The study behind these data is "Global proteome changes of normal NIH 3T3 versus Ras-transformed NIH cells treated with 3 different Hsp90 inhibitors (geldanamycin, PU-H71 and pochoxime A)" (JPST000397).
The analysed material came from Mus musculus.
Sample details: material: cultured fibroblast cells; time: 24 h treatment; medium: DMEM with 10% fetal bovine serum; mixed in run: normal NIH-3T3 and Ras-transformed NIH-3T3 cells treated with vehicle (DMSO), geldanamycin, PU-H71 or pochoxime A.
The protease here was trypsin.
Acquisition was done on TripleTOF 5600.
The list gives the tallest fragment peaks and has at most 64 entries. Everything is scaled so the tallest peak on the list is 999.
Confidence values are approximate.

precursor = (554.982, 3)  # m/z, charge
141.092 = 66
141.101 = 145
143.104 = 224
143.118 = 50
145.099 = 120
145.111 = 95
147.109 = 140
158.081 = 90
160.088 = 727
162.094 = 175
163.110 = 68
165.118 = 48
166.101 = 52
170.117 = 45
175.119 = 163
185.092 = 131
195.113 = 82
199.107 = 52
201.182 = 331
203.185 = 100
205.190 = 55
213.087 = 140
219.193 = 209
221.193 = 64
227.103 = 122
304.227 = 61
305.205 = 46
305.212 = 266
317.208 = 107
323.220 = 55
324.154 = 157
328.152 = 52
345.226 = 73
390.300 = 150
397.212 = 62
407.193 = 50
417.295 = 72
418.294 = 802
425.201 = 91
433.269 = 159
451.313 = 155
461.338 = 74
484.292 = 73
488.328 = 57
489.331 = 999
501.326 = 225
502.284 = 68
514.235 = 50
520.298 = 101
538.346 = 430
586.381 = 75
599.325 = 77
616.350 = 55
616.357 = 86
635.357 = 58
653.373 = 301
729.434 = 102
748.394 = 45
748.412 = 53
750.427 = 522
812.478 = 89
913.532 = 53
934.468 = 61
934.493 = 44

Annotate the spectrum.
305.21 cleaved tag
324.15 internal PPE
390.30 a1
418.29 b1
425.20 internal PPET
451.31 y1
461.34 a2
489.33 b2
538.35 y2
586.38 b3
635.36 y3-H2O
653.37 y3
750.43 y4
812.48 b5
913.53 b6

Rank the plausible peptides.
[+304.2054]-IAPPETPDSK[+304.2054]
P(correct): 0.99

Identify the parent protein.
Insulin-like growth factor 2 mRNA-binding protein 1 (Igf2bp1, O88477), residues 441 to 450.

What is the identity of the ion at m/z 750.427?
The annotation at m/z 750.427 is y4, which stands for the last 4 residues (PDSK), charge 1+.

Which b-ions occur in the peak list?
b1, b2, b3, b5 and b6.